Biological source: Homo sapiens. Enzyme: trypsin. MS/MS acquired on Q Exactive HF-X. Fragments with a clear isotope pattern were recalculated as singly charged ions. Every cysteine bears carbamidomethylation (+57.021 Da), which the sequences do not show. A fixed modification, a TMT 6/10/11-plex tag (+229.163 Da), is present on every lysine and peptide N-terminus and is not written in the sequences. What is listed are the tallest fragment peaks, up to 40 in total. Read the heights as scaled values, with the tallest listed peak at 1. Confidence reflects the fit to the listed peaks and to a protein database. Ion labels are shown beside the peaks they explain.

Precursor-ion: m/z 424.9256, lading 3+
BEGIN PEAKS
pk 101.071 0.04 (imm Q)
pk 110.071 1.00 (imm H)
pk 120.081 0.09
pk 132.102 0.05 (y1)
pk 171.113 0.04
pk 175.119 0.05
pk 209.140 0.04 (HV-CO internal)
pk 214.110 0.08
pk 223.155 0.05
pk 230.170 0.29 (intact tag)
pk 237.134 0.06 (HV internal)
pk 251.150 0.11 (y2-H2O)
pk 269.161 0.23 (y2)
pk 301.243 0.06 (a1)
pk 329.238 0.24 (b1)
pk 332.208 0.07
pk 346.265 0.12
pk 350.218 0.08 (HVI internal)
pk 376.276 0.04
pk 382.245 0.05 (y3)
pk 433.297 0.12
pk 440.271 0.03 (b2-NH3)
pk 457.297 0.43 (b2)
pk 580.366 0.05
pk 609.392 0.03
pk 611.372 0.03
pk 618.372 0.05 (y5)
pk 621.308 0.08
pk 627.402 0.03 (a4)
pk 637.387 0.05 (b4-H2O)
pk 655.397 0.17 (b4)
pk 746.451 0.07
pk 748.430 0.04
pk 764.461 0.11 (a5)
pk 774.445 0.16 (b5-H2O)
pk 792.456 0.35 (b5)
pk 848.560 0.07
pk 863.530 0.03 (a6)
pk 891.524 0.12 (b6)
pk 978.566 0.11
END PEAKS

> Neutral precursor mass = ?
Result 1271.755 Da; calc: (m/z − 1.00728) × 3.

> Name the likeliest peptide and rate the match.
* VQPTHVIHL: firm

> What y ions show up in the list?
y1, y2, y3 and y5.

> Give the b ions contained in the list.
b1, b2, b4, b5 and b6.

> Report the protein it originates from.
GDP-L-fucose synthase (GFUS, Q13630), residues 61 to 69.